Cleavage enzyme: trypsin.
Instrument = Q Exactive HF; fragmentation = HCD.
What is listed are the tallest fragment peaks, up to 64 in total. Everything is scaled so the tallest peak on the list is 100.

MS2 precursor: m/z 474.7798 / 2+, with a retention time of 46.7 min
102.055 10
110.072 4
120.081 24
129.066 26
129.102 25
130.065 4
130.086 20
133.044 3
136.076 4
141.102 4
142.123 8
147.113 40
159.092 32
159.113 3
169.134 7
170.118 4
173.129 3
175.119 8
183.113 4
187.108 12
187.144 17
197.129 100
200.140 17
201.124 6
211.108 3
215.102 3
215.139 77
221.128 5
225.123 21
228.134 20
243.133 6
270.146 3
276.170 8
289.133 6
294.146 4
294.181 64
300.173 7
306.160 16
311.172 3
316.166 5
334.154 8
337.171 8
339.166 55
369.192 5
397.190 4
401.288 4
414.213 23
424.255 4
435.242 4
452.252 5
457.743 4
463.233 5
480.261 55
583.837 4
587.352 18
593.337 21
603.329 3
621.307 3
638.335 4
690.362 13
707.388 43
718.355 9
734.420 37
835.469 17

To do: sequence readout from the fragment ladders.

In neutral form, the 2+ precursor at m/z 474.7798 has a mass of 947.545 Da.

y series from the C-terminal end, starting value H2O + H+ (19.018):
y1 175.119: +156.101 = R
y3 401.288: +226.169 = tentatively L/I + L/I
y 587.352: +186.064 = a gap consistent with W, or A + D, or E + G
y 734.420: +147.068 = F
y 835.469: +101.049 = T
From: last y ion; to: whole peptide (MH+); difference: 113.08 = L/I

From these steps alone: LTF<gap 186.064><gap 226.169>R. Read L as L or I.

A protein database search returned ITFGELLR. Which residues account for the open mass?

Gap 186.064 -> GE (186.064)
Gap 226.169 -> LL (226.168)
The peptide's calculated mass is 947.544 Da.

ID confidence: 95%
Peak annotations: b(2)-H2O at 197.13; b(2) at 215.14; y(5)²⁺ at 294.18; y(6) at 734.42; Imm-F at 120.08; y(5) at 587.35; a(2) at 187.14; y(7) at 835.47; Imm-E at 102.06; y(1) at 175.12; y(3) at 401.29